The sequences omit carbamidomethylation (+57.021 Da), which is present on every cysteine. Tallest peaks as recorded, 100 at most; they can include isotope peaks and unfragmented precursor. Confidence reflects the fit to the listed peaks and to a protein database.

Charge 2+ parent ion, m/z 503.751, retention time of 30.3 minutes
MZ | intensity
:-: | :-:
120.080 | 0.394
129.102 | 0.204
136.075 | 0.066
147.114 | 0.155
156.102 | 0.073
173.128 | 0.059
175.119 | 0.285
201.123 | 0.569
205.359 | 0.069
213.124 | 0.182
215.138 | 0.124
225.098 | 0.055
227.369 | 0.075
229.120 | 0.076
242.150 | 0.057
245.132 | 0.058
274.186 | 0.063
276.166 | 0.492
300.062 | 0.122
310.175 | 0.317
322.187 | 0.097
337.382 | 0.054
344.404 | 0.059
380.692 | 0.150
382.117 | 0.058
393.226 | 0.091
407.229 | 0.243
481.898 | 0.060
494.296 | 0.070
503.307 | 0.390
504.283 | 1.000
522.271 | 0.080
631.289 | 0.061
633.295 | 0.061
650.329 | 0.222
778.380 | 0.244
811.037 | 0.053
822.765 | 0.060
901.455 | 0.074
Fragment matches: 120.080 is imm(F), 175.119 is y1, 201.123 is a2, 229.120 is b2, 242.150 is int IQ, 322.187 is y2, 380.692 is y6-H2O++, 393.226 is y3, 522.271 is y4, 633.295 is y5-NH3, 650.329 is y5, 778.380 is y6
Possible identities:
1) DIQQEAFR [99%]
Modifications: none
Theoretical neutral mass: 1005.4880 Da
Intensity explained: 35%
Taxon: Homo sapiens
Residues whose order the peaks leave open: D1-I2

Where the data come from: The biological source of the sample is Homo sapiens. Recorded for this sample: strain: ARPE-19; material: late endosomes; genotype: wild type. Enzyme used for proteolysis: trypsin. Tandem mass spectra were obtained on Q Exactive HF.